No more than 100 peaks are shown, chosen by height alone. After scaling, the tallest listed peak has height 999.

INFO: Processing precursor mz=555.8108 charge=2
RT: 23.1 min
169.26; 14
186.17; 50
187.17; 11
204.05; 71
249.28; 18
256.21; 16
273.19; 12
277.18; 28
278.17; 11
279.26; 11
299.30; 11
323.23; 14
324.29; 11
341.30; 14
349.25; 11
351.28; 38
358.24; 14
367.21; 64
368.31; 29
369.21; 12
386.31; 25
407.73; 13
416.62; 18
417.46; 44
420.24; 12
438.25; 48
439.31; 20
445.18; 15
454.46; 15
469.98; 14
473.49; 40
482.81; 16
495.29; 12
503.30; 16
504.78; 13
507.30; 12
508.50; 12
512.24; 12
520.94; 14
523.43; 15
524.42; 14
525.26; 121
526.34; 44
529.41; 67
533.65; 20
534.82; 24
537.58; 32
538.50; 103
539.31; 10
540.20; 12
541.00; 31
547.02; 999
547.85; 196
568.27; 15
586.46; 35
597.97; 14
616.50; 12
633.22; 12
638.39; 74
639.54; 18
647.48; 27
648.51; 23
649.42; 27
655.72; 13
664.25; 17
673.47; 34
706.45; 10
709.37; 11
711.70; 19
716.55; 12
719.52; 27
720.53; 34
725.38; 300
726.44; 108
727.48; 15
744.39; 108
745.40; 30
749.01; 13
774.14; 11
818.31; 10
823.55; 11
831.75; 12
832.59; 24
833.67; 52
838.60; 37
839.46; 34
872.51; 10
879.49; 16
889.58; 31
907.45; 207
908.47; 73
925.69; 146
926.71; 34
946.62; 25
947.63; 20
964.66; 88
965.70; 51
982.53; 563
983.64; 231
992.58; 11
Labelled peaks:
ion	m/z
y2	204.05
y3	367.21
b4	386.31
y4	438.25
y5	525.26
y5 M+1	526.34
p-H2O²⁺	547.02
b6	586.46
y6	638.39
y6 M+1	639.54
b7	673.47
y7	725.38
b8	744.39
b8 M+1	745.40
y8	838.60
b9-H2O	889.58
b9	907.45
y9	925.69
y9 M+1	926.71
b10-H2O	946.62
b10	964.66
b10 M+1	965.70
y10	982.53
y10 M+1	983.64
Top candidate: KGSISLSAYGK
Match probability: 99%
Other candidates: none
Mods: none
Monoisotopic mass: 1109.6081 Da
Error: -0.9 ppm
Share of listed intensity explained: 65%
Backbone bonds with an ion: 10 of 10
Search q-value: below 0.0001
Taxon: Staphylococcus aureus
Order not shown by the fragments: none

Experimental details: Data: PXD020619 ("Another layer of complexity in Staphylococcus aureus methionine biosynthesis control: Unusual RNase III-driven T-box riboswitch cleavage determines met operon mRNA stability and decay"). Source organism: Staphylococcus aureus subsp. aureus str. Newman. Conditions of this sample: strain: Newman; material: cells; medium: chemically defined medium without methionine; treatment: methionine addition after methionine deprivation; dose: 10 mM methionine; time: 240 min after methionine addition; method: Orbitrap Elite, label-free. Digested with trypsin. Fragmentation was carried out by CID. Fragment m/z values are accurate only to about 0.5.